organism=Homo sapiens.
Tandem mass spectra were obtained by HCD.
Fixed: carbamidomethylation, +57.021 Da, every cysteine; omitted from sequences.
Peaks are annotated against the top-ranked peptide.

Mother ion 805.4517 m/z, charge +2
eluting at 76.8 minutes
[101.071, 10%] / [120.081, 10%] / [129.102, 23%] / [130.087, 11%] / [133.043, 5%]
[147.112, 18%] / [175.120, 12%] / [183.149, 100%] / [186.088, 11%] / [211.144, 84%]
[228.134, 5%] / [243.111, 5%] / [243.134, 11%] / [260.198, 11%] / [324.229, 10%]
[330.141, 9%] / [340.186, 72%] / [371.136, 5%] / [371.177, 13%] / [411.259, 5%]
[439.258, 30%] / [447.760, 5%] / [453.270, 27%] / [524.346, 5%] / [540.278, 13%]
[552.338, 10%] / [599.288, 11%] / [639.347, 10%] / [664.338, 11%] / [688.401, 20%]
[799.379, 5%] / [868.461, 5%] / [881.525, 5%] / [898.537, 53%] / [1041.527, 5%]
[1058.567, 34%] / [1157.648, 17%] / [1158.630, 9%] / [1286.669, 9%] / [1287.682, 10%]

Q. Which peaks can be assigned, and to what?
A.
m/z 101.071: imm. Q
m/z 129.102: y1-H2O
m/z 130.087: y1-NH3
m/z 133.043: imm. C(cam)
m/z 147.112: y1
m/z 183.149: a2
m/z 211.144: b2
m/z 228.134: int QV
m/z 243.111: int NQ
m/z 243.134: int IE
m/z 260.198: y2
m/z 324.229: b3
m/z 330.141: int SNQ
m/z 340.186: int PIE
m/z 371.177: int CPI
m/z 439.258: int PIEV
m/z 453.270: b4
m/z 524.346: a5
m/z 540.278: int PISNQ
m/z 552.338: b5
m/z 599.288: int PIEVC
m/z 639.347: int PISNQV
m/z 688.401: y6
m/z 881.525: y8-NH3
m/z 898.537: y8
m/z 1041.527: y9-NH3
m/z 1058.567: y9
m/z 1157.648: y10
m/z 1286.669: y11
m/z 1287.682: y11 13C

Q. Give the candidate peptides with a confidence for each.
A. IPIEVCPISNQVLK - firm

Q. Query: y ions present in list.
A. y1, y2, y6, y8, y9, y10 and y11.

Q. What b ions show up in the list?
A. b2, b3, b4 and b5.